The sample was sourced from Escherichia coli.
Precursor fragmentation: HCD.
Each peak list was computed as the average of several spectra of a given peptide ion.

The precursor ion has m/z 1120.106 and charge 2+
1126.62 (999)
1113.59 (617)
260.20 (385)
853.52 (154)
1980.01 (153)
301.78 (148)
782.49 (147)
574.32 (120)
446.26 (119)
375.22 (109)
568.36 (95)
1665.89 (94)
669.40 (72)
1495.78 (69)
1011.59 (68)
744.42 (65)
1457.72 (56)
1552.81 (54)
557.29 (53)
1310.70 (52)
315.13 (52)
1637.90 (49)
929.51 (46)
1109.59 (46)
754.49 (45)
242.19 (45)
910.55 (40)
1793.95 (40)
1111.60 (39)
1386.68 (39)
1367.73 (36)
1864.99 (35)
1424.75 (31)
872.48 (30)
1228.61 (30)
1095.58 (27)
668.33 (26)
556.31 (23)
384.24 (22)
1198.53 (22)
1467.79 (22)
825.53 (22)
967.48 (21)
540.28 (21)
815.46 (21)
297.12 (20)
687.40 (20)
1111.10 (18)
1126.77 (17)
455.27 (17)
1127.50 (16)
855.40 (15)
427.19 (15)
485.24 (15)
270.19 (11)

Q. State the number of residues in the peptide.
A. 23 residues.

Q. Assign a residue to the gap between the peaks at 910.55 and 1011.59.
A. Gap 101.04: threonine (T), residue mass 101.05.

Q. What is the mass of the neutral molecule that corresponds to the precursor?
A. Take the m/z, subtract 1.00728, multiply what remains by 2, and you get 2238.197 Da.

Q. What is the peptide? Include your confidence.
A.
  RINALTIAGTDPSGGAGIQADLK (secure)

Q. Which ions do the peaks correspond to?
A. 260.20 = y2, 375.22 = y3, 446.26 = y4, 574.32 = y5, 687.40 = y6, 744.42 = y7, 815.46 = y8, 872.48 = y9, 929.51 = y10, 1113.59 = y12, 557.29 = y12^2, 1228.61 = y13, 1386.68 = y15, 1457.72 = y16, 270.19 = b2, 384.24 = b3, 455.27 = b4, 568.36 = b5, 669.40 = b6, 782.49 = b7, 853.52 = b8, 910.55 = b9, 1011.59 = b10, 1126.62 = b11, 1310.70 = b13, 1367.73 = b14, 1424.75 = b15, 1495.78 = b16, 1552.81 = b17, 1665.89 = b18, 1793.95 = b19, 1864.99 = b20, 1980.01 = b21, 242.19 = y2-H2O, 556.31 = y5-H2O, 1095.58 = y12-H2O, 1109.59 = b11-NH3, 754.49 = a7, 825.53 = a8, 1467.79 = a16, 1637.90 = a18, 1111.10 = parent-H2O^2, 1111.60 = parent-NH3^2, 315.13 = internal QAD, 427.19 = internal PSGGAG

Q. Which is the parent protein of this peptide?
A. Hydroxymethylpyrimidine/phosphomethylpyrimidine kinase (thiD, P76422), residues 3 to 25.

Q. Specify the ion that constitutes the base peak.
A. At m/z 1126.62 the ion is b11, which denotes the first 11 residues (RINALTIAGTD), charge 1+.

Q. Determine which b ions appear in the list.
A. b2, b3, b4, b5, b6, b7, b8, b9, b10, b11, b13, b14, b15, b16, b17, b18, b19, b20 and b21.

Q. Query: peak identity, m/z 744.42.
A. m/z: 744.42 | Ion: y7 | Description: the last 7 residues (GIQADLK), charge 1+